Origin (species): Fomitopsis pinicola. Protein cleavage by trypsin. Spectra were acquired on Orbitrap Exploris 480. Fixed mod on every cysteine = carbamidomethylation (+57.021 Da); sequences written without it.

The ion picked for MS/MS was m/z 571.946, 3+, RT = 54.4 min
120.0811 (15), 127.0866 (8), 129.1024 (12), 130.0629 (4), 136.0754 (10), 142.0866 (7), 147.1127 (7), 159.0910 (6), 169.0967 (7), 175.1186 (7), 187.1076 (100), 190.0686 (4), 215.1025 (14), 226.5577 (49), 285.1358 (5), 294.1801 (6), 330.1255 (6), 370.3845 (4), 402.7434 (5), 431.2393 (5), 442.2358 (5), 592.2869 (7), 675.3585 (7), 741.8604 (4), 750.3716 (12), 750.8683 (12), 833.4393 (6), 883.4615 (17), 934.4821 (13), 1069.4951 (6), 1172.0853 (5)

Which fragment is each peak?
147.11 is y1; 294.18 is y2; 431.24 is y3; 675.36 is y5; 833.44 is y7; 934.48 is y8; 750.37 is y13^2; 215.10 is b2; 330.13 is b3; 129.10 is y1-H2O; 592.29 is y10-NH3^2; 741.86 is y13-NH3^2; 187.11 is a2; 285.14 is int. FH; 120.08 is imm(F); 750.87 is y13^2 13C

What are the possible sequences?
- DVDAIEHTASPFHFK | almost certain, 99%

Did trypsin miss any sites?
Missed sites: 0.

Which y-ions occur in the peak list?
y1, y2, y3, y5, y7, y8 and y13.

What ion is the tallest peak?
The peak at m/z 187.1076 is assigned to a2, which represents the first 2 residues (DV), charge 1+, minus CO.

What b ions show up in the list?
b2 and b3.